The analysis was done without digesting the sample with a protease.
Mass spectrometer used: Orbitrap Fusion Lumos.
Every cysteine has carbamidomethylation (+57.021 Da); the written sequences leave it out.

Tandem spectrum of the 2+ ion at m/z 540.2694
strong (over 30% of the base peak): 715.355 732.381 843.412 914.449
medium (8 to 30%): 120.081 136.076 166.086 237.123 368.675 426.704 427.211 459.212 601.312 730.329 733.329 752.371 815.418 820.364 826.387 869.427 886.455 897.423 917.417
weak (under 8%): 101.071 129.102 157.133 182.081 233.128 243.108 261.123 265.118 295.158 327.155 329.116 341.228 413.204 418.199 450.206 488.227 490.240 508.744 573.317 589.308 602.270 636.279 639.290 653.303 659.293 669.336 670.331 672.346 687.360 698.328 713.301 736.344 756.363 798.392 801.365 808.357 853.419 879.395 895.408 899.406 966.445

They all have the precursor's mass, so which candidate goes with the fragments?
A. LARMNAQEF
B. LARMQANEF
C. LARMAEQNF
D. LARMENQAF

Select D (LARMENQAF). Matches (b and y ions) = 5 for A, 5 for B, 6 for C and 9 for D.

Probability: 99%
Peak identities:
y1 166.086
y2 237.123
y7 895.408
y8 966.445
b3 341.228
b5 601.312
b6 715.355
b7 843.412
b8 914.449
b6-NH3 698.328
b7-NH3 826.387
b7-H2O 2+ 413.204
b8-NH3 897.423
a2 157.133
a5 573.317
a6 687.360
a7 815.418
a8 886.455
int(NQ) 243.108
int(ARME) 488.227
imm. Q 101.071
imm. F 120.081